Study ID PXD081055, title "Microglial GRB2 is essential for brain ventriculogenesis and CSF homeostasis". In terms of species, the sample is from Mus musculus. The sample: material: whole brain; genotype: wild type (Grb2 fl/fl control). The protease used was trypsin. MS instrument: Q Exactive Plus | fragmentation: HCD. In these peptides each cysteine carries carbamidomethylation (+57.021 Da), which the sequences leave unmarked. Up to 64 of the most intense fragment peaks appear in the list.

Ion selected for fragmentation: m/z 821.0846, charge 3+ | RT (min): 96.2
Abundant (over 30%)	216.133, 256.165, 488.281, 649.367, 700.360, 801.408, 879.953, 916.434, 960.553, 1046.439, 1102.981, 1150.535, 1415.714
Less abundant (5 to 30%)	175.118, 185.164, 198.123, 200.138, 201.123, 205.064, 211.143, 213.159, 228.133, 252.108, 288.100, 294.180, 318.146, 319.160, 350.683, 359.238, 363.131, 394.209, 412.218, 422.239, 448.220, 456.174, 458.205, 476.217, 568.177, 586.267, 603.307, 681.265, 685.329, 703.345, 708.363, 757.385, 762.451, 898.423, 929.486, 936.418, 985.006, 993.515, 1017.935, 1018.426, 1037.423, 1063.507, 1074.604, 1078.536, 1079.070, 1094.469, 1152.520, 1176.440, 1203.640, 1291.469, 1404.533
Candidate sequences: {"GTM(+15.99)GLQVGASKPDENPTINLQFK": "99%"}
Calculated mass: 2460.2319 Da
Explained intensity: 33%
Cleavages seen: 12 of 22
Protein's organism: Mus musculus
Measured neutral mass: 2460.232 Da
Order not fixed by the main ion series: G1-G4, G8-K11, P12-D13, P16-T17, N19-L20, F22-K23
Peaks accounted for:
228.133  int. VGA
288.100  b3-H2O+
294.180  y2+
318.146  int. M(+15.99)GL
363.131  b4+
412.218  b5-CH4SO+
422.239  y3+
448.220  a5+
456.174  int. PDEN
458.205  b5-H2O+
476.217  b5+
586.267  b6-H2O+
649.367  y5+
685.329  b7-H2O+
703.345  b7+
708.363  y12++
762.451  y6+
879.953  y16++
898.423  b18-NH3++
929.486  y17++
960.553  y8+
985.006  y18-NH3++
993.515  y18++
1074.604  y9+
1203.640  y10+
1415.714  y12+